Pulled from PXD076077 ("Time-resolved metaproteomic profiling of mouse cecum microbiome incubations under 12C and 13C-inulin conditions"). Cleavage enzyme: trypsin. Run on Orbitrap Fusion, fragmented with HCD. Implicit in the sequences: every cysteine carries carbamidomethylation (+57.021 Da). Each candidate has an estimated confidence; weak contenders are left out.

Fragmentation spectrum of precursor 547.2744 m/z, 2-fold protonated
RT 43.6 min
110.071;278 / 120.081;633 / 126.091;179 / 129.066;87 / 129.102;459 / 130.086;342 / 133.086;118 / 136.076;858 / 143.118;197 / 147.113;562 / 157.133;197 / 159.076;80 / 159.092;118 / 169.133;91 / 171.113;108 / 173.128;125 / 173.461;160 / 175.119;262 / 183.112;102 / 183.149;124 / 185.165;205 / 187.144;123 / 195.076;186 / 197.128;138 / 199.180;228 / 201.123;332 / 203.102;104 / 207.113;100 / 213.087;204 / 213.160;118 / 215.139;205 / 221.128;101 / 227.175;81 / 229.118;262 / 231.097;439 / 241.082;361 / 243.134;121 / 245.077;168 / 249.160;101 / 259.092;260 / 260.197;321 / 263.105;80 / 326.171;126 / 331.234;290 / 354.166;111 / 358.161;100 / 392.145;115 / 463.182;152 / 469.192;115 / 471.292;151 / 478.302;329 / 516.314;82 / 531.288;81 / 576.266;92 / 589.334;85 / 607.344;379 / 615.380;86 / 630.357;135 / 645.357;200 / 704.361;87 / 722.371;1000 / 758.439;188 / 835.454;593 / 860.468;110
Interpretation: EELDEFALK
Confidence in the match: firm, 99%
Other contenders: none
Modifications: none | Formula: C49H76N10O18 | Precursor error: +0.3 ppm | Share of listed intensity explained: 56% | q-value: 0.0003 | Observed mass: 1092.534 Da | Order taken from the database: none
Marked peaks:
722.371  y6
120.081  Imm-F
835.454  y7
147.113  y1
129.102  y1-H2O
231.097  a2
607.344  y5
241.082  b2-H2O
130.086  y1-NH3
201.123  internal LD-CO
478.302  y4
260.197  y2
331.234  y3
229.118  internal LD
259.092  b2
215.139  internal EL-CO
245.077  internal DE
463.182  internal DEFA
243.134  internal EL
469.192  b4-H2O
392.145  internal DEF
354.166  b3-H2O
358.161  internal ELD
704.361  y6-H2O
589.334  y5-H2O